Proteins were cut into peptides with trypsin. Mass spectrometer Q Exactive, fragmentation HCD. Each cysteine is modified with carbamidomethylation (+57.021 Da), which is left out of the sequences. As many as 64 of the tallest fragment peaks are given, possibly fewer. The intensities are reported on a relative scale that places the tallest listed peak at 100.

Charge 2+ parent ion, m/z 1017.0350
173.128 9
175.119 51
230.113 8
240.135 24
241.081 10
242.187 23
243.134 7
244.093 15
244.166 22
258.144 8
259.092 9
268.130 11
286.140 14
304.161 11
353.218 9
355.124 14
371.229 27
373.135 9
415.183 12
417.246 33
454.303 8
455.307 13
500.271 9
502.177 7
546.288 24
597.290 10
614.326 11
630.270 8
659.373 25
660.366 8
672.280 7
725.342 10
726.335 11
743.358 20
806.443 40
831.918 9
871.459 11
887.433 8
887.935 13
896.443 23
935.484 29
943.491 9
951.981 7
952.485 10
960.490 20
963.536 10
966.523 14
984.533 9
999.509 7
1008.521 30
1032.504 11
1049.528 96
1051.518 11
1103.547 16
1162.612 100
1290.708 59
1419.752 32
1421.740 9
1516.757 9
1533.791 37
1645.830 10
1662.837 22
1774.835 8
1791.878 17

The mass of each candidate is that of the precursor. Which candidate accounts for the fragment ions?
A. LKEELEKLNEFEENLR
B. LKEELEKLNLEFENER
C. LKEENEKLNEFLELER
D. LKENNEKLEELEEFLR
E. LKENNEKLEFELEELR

Choice C (LKEENEKLNEFLELER). b and y ions matched to peaks: 10 for A, 11 for B, 23 for C, 11 for D and 12 for E.

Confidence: 99%
Peak assignments: 175.12: y1+, 240.14: internal-KE-H2O, 241.08: internal-EE-H2O, 242.19: b2+, 243.13: internal-LE, 244.09: internal-EN, 258.14: internal-KE, 259.09: internal-EE, 304.16: y2+, 353.22: b3-H2O+, 355.12: internal-EEN-H2O, 371.23: b3+, 373.14: internal-EEN, 417.25: y3+, 500.27: b4+, 502.18: internal-EENE, 546.29: y4+, 597.29: b5-NH3+, 659.37: y5+, 725.34: b6-H2O+, 726.34: b6-NH3+, 743.36: b6+, 806.44: y6+, 831.92: y13++, 871.46: b7+, 887.43: y14-H2O++, 887.94: y14-NH3++, 896.44: y14++, 935.48: y7+, 951.98: y15-NH3++, 952.49: y15-NH3++ 13C, 960.49: y15++, 966.52: b8-H2O+, 984.53: b8+, 1008.52: precursor-NH3++, 1032.50: y8-NH3+, 1049.53: y8+, 1162.61: y9+, 1290.71: y10+, 1419.75: y11+, 1516.76: y12-NH3+, 1533.79: y12+, 1662.84: y13+, 1791.88: y14+